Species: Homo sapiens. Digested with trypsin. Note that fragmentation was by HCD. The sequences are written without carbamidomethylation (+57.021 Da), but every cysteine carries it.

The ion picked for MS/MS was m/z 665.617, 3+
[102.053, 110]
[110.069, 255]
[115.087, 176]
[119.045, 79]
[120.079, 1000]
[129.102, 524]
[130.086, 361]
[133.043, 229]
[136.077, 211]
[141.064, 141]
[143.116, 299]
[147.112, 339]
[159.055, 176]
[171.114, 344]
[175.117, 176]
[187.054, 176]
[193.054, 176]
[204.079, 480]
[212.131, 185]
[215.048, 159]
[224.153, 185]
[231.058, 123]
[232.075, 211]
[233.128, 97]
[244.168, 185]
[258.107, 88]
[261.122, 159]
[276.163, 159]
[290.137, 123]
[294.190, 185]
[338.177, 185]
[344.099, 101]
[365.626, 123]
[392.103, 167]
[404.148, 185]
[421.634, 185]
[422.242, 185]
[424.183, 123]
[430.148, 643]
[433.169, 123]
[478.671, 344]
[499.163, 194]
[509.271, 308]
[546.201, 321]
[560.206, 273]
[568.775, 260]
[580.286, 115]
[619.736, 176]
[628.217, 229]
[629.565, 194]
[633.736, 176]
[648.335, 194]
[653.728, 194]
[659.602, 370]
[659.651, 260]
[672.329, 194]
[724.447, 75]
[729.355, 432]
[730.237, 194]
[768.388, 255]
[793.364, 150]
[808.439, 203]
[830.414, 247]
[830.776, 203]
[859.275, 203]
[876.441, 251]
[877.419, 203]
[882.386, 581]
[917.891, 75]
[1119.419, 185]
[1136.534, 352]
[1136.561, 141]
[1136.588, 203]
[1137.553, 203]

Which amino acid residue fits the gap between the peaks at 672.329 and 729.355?
Subtraction gives 57.026, which matches the residue mass of glycine (G) (57.021).

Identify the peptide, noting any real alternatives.
CACSNHEPYFGYSGAFK [very strong, 99%]

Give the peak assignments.
110.069,imm. H
120.079,imm. F
129.102,y1-H2O
130.086,y1-NH3
133.043,a1
136.077,imm. Y
147.112,y1
204.079,a2
232.075,b2
233.128,internal PY-CO
261.122,internal PY
365.626,b6++
392.103,b3
421.634,b7-NH3++
422.242,y4
430.148,b7++
478.671,b8++
509.271,y5
560.206,b9++
568.775,y10++
633.736,b10++
653.728,b11-NH3++
659.602,p-H2O+++
672.329,y6
729.355,y7
730.237,b6
793.364,y14-H2O++
859.275,b7
876.441,y8
882.386,y15++
917.891,y16++
1119.419,b9
1136.534,y10

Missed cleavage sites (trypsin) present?
No site was missed.

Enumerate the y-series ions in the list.
y1, y4, y5, y6, y7, y8, y10, y15 and y16.

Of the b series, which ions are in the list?
b2, b3, b6, b7, b8, b9 and b10.

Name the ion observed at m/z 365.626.
Identity of m/z 365.626: b6++ - the first 6 residues (CACSNH), charge 2+.